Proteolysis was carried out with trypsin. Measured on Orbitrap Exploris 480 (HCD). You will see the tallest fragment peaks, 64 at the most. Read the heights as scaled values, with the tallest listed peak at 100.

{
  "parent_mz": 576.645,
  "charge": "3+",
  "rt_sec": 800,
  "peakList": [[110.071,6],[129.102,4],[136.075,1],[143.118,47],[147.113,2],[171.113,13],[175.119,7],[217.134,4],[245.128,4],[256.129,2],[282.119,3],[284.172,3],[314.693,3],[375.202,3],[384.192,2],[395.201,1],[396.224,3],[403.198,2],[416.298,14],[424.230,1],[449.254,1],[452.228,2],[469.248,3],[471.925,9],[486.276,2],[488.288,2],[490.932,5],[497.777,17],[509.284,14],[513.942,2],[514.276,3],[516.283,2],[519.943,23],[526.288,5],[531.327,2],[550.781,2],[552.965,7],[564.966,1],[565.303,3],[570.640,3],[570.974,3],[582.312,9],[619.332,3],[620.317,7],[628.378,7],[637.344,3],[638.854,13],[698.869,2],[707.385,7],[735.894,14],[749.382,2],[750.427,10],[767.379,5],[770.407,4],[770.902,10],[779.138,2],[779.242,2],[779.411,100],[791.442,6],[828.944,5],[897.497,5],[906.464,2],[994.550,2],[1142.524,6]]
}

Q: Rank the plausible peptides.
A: AVSGHLTRDYPDKLR
Match confidence: confident
Other candidates: n/a

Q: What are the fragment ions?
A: 779.411: y13^2+, 143.118: a2, 519.943: y13^3+, 735.894: y12^2+, 416.298: y3, 171.113: b2, 638.854: y10^2+, 770.902: y13-17^2+, 582.312: y9^2+, 707.385: y11^2+, 628.378: y5, 552.965: y14^3+, 175.119: y1, 791.442: y6, 110.071: imm(H), 490.932: y12^3+, 828.944: y14^2+, 770.407: y13-18^2+, 570.974: p-17^3+, 469.248: b9^2+, 396.224: y6^2+, 314.693: y5^2+, 570.640: p-18^3+, 282.119: internal SGH, 452.228: b5, 698.869: y11-17^2+, 906.464: y7, 531.327: y4, 550.781: b10^2+, 395.201: internal SGHL, 424.230: a5, 136.075: imm(Y)